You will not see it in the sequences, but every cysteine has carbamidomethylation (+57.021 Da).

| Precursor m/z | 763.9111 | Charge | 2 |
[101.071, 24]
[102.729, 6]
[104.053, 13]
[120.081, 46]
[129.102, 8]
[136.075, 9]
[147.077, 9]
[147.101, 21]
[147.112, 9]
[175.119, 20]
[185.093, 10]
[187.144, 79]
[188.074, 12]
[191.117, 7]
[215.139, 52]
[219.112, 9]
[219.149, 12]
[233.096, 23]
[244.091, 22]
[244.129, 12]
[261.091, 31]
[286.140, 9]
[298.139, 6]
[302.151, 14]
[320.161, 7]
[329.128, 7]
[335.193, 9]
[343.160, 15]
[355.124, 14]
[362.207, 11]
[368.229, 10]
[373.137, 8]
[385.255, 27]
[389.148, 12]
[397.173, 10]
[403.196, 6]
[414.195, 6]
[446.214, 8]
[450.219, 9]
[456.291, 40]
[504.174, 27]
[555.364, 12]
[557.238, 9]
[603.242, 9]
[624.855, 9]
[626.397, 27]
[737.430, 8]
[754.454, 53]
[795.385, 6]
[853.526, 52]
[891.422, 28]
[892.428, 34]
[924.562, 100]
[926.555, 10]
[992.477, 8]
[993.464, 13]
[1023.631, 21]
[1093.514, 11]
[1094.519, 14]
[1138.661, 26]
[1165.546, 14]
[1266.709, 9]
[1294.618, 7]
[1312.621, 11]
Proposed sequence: MEQDVAVQAVAPLR
Confidence: probable
Other possibilities: nothing close
Calculated monoisotopic mass: 1525.7923 Da; Error: +10.1 ppm; Cleavages seen: 11 of 13; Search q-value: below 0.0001; Order not fixed by the main ion series: M1-E2, P12-L13
Fragment matches: y9 at 924.56, y7 at 754.45, y8 at 853.53, y4 at 456.29, b2 at 261.09, y3 at 385.26, y6 at 626.40, b4 at 504.17, y11 at 1138.66, imm(Q) at 101.07, a2 at 233.10, int(QD) at 244.09, y10 at 1023.63, y1 at 175.12, int(QDV) at 343.16, int(EQD-H2O) at 355.12, imm(M) at 104.05, b3 at 389.15, y5 at 555.36, y3-NH3 at 368.23, b5 at 603.24, y12 at 1266.71, y12-H2O++ at 624.86, int(DVA) at 286.14, y7-NH3 at 737.43, int(EQD) at 373.14, int(QDVA) at 414.20
Apparently also in the isolation window: TLFATTPCALDSTK (2+), giving y1 at 147.11, b2 at 215.14, y3 at 335.19, b3 at 362.21, y4 at 450.22, y8 at 891.42, y10 at 1093.51

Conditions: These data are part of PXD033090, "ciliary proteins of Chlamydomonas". Origin (species): Chlamydomonas reinhardtii. Sample details: strain: 21gr (CC-1690, mt+); genotype: wild type; material: cilia. The protein sample was treated with trypsin for digestion. The peptide ions were fragmented by HCD; the mass spectrometer was Q Exactive HF.